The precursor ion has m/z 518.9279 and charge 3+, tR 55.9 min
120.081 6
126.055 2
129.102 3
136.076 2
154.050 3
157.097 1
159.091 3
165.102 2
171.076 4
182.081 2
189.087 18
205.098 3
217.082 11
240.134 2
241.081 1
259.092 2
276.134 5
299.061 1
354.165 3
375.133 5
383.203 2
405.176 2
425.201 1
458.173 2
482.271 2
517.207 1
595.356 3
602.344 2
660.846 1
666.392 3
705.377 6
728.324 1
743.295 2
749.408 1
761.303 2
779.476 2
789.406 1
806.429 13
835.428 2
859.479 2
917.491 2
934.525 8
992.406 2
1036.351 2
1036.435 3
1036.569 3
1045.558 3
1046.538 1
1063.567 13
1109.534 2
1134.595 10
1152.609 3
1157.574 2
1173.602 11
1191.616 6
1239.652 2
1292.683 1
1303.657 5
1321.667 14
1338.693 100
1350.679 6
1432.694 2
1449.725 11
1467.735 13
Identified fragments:
y1 205.098
y4 602.344
y5 749.408
y6 806.429
y7 934.525
y8 1063.567
y9 1191.616
y10 1338.693
y11 1467.735
b2 217.082
b9 1109.534
b11 1350.679
y6-NH3 789.406
y7-NH3 917.491
y8-H2O 1045.558
y8-NH3 1046.538
y10-NH3 1321.667
y10-H2O++ 660.846
y11-H2O 1449.725
a2 189.087
int FQ 276.134
int EFQ 405.176
F immonium 120.081
W immonium 159.091
First choice: SEFQEKGFRIQW
Posterior probability: 0.99
Modified residues: none; Molecular formula: C72H103N19O20; Error: -0.5 ppm; Matched intensity: 69%; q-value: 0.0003; Protein: R3H and coiled-coil domain-containing protein 1 (R3HCC1, Q9Y3T6); Location: 339-350; Protein's organism: Homo sapiens; Neutral mass: 1553.762 Da

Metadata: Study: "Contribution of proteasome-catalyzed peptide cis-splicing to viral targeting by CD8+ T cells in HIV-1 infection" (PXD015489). The sample was taken from Homo sapiens. Conditions of this sample: strain: C8166; material: T cell line cells; treatment: uninfected; extract: HLA class I-bound peptides (W6/32 immunoprecipitation). There was no protease digestion in this experiment. Measurements were performed with Orbitrap Fusion Lumos as the instrument.